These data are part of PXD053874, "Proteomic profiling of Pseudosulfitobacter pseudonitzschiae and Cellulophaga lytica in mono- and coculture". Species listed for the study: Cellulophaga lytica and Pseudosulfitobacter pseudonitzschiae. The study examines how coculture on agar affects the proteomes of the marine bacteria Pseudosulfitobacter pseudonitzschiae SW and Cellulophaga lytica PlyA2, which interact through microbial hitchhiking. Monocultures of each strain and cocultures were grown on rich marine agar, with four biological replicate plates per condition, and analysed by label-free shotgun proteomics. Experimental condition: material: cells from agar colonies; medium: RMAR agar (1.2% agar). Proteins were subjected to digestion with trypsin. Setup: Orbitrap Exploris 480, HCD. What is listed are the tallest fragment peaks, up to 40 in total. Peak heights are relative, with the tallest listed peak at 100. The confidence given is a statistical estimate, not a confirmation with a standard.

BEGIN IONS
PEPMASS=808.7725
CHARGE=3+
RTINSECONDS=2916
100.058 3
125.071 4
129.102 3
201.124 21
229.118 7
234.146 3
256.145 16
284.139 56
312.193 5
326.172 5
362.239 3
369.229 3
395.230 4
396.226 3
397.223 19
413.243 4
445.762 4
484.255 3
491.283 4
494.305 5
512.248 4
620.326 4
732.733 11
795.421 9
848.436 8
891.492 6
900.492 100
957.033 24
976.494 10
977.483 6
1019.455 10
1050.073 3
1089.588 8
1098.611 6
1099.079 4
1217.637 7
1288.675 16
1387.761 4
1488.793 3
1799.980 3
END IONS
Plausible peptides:
* DLPWIPLTTVAQLQDIEEKSK, very strong
PTMs: none | Molecular formula: C110H178N26O35 | Error: +0.4 ppm | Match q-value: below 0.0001 | Neutral mass: 2423.296 Da | Stretches of unproven order: D1-L2, P6-L7, T9-V10, D15-I16, S20-K21
What each peak is: 234.15 is y2 +SK, 362.24 is y3 +K, 491.28 is y4 +E, 620.33 is y5 +E, 848.44 is y7 +DI, 976.49 is y8 +Q, 1089.59 is y9 +L, 1217.64 is y10 +Q, 1288.68 is y11 +A, 1488.79 is y13 +TV, 795.42 is y14 2+ +T, 1799.98 is y16 +PL, 900.49 is y16 2+, 957.03 is y17 2+ +I, 1050.07 is y18 2+ +W, 732.73 is y19 3+ +P, 229.12 is b2 +DL, 326.17 is b3 +P, 512.25 is b4 +W, 129.10 is y1-H2O, 891.49 is y16-H2O 2+, 201.12 is a2, 484.26 is a4, 256.15 is PW-CO internal, 284.14 is PW internal, 312.19 is PLT internal, 397.22 is LPW internal, 413.24 is PLTT internal